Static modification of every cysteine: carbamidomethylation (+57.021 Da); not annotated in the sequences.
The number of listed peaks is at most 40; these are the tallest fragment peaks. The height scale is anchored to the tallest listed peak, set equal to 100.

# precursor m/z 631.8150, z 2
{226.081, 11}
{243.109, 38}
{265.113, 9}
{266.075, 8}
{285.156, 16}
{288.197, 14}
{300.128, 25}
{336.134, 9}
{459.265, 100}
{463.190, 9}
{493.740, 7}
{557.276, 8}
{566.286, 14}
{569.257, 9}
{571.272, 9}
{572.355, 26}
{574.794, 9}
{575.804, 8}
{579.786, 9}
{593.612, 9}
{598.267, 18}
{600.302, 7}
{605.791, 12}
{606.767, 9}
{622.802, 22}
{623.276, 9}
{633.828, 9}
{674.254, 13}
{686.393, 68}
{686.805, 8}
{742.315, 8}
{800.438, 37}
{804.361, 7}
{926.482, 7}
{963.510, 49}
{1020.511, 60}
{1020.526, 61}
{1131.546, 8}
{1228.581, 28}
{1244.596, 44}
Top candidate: NQGYNNIGNLR
Estimated confidence: very strong, 99%
Elemental formula: C52H83N19O18
Explained intensity: 62%
Order not fixed by the main ion series: G8-R11
Peaks accounted for:
- b_2-17, 226.081
- b_2, 243.109
- internal NIG, 285.156
- b_3, 300.128
- y_4, 459.265
- b_4, 463.190
- y_10-17^2, 566.286
- y_5, 572.355
- y_10^2, 574.794
- precursor-18^2, 622.802
- b_6-17, 674.254
- y_6, 686.393
- y_7, 800.438
- b_7, 804.361
- y_8, 963.510
- y_9, 1020.526
- y_10-17, 1131.546

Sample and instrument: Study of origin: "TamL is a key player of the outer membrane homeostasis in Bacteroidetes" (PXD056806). organism=Flavobacterium johnsoniae. Recorded for this sample: medium: CYE medium. Digest: trypsin. The mass spectrometer used for acquisition was timsTOF Pro.